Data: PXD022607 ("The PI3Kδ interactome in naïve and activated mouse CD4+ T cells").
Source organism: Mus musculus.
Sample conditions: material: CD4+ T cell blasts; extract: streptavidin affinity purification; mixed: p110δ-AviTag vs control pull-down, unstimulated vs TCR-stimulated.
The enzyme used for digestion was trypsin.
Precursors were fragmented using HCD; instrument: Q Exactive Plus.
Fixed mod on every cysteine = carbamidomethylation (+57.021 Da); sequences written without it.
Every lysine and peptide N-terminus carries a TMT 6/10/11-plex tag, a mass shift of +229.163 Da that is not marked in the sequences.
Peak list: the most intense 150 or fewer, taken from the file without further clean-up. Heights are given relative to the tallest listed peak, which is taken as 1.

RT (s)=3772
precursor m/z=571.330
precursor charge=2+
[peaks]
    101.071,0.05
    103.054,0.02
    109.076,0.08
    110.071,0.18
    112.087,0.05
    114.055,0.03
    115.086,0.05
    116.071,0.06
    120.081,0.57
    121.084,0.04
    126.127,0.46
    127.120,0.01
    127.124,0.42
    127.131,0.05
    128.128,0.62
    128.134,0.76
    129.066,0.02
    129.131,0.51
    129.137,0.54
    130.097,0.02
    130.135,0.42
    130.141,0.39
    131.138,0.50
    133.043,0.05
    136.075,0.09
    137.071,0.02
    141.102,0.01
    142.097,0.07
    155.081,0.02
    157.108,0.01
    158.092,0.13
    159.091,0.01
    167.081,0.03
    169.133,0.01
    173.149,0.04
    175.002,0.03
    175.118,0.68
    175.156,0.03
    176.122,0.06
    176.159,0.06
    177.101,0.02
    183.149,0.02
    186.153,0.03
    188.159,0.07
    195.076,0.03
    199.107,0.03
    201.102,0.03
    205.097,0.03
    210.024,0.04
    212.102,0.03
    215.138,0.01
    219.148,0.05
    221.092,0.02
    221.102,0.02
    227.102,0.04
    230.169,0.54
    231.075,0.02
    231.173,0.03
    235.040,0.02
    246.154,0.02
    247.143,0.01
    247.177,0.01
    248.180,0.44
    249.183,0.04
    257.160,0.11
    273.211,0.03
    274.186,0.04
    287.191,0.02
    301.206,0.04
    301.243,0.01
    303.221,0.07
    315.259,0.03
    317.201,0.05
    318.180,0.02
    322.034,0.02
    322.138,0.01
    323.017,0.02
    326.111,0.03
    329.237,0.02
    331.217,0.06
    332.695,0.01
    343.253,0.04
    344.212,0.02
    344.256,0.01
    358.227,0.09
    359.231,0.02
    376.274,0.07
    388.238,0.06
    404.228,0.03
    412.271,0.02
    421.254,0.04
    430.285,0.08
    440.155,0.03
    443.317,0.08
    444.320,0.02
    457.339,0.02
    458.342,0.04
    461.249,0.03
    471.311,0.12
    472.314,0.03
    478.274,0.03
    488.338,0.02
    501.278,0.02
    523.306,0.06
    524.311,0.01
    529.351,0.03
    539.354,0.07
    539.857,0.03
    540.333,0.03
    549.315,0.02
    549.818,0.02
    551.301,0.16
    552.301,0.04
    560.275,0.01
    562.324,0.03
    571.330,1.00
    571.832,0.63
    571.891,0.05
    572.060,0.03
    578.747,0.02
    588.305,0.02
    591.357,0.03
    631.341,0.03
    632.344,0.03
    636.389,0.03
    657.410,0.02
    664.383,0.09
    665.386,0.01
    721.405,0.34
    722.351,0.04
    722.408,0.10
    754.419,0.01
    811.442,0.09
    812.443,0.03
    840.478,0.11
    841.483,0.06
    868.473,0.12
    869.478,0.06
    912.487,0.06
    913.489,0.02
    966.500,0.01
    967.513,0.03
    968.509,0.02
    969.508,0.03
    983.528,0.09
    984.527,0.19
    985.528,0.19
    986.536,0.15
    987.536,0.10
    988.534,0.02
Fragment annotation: 175.118: y1 | 274.186: y2 | 421.254: y3 | 478.274: y4 | 591.357: y5 | 754.419: y6 | 811.442: y7 | 331.217: b1 | 388.238: b2 | 551.301: b3 | 664.383: b4 | 721.405: b5 | 868.473: b6 | 157.108: y1-H2O | 158.092: y1-NH3 | 257.160: y2-NH3 | 404.228: y3-NH3 | 461.249: y4-NH3 | 303.221: a1 | 523.306: a3 | 636.389: a4 | 840.478: a6 | 562.324: parent-H2O^2+ | 571.330: parent^2+ | 318.180: internal LGF | 112.087: R-NH3 immonium | 120.081: F immonium | 136.075: Y immonium | 230.169: whole tag | 126.127: reporter ion | 127.120: reporter ion | 127.124: reporter ion | 127.131: reporter ion | 128.128: reporter ion | 128.134: reporter ion | 129.131: reporter ion | 129.137: reporter ion | 130.135: reporter ion | 130.141: reporter ion | 131.138: reporter ion | 121.084: F immonium M+1 | 176.122: y1 M+1 | 231.173: whole tag M+1 | 524.311: a3 M+1 | 552.301: b3 M+1 | 571.832: parent^2+ M+1 | 665.386: b4 M+1 | 722.408: b5 M+1 | 812.443: y7 M+1 | 841.483: a6 M+1 | 869.478: b6 M+1
Plausible peptides:
1. TGYLGFVR 0.99
PTMs: only the fixed ones | Monoisotopic mass: 1140.6494 Da | Bonds covered: 7 of 7 | Organism: Mus musculus | Order taken from the database: none